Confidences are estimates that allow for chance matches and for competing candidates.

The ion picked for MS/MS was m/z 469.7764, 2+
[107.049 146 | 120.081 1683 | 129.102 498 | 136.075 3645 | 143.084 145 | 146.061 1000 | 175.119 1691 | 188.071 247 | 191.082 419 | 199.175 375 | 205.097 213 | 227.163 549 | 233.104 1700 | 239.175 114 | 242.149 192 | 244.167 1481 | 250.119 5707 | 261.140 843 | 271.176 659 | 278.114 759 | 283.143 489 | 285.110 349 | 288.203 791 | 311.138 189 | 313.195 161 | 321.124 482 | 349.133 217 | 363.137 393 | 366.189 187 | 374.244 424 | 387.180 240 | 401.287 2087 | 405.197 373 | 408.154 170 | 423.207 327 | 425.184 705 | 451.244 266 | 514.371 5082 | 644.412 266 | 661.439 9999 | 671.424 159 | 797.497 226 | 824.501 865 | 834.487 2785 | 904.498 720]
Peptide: NYFLLLR - high, 99%
Modifications: none
Calculated monoisotopic mass: 937.5385 Da
Cleavages seen: 6 of 6
Precursor neutral mass: 937.538 Da
Residues whose order the peaks leave open: none
Ions assigned:
| m/z | ion |
|---|---|
| 120.081 | imm. F |
| 136.075 | imm. Y |
| 175.119 | y1 |
| 250.119 | a2 |
| 271.176 | y2-NH3 |
| 278.114 | b2 |
| 283.143 | internal-YF-CO |
| 288.203 | y2 |
| 311.138 | internal-YF |
| 374.244 | internal-FLL |
| 401.287 | y3 |
| 408.154 | b3-NH3 |
| 425.184 | b3 |
| 514.371 | y4 |
| 644.412 | y5-NH3 |
| 661.439 | y5 |
| 824.501 | y6 |

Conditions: The protease here was trypsin.